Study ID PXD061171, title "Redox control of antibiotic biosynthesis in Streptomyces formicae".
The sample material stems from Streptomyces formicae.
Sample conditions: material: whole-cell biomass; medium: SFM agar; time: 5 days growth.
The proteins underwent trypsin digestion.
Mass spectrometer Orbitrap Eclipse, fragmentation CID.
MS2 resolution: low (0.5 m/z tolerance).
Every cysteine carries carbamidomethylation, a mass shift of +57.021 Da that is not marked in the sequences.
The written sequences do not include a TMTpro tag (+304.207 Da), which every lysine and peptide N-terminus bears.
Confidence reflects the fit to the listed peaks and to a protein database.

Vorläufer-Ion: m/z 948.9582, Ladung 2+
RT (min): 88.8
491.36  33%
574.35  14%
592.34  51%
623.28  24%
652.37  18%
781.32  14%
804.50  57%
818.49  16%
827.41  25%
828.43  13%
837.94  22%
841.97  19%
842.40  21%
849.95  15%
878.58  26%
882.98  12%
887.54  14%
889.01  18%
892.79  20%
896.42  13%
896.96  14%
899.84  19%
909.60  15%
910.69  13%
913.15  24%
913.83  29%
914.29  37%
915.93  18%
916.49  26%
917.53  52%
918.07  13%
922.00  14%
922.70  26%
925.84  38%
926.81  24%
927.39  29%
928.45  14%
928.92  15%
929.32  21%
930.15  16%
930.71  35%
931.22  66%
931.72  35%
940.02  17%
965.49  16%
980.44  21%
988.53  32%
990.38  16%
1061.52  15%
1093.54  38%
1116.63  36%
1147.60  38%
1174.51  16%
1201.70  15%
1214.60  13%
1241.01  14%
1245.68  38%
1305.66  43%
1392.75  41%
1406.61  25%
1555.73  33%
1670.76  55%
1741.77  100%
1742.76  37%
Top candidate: WTPDLAQEFYDAH
Assignment confidence: 99%
Modifications: only the fixed ones
Elemental formula: C82[13C]7H122N18[15N]2O26
Matched intensity: 45%
Bond coverage: 11 of 12
Species: Streptomyces formicae
Observed mass: 1895.902 Da
Termini: one end was not made by the enzyme
Residues whose order the peaks leave open: P3-D4
Explained peaks:
b12	1741.77
b4	804.50
b11	1670.76
b5	917.53
b2	592.34
y11	1305.66
b9	1392.75
y9	1093.54
b8	1245.68
b12+i	1742.76
b7	1116.63
b10	1555.73
b1	491.36
b6	988.53
y12	1406.61
y8	980.44
y5	652.37
prec-H2O^2	940.02
b2-H2O	574.35
y6	781.32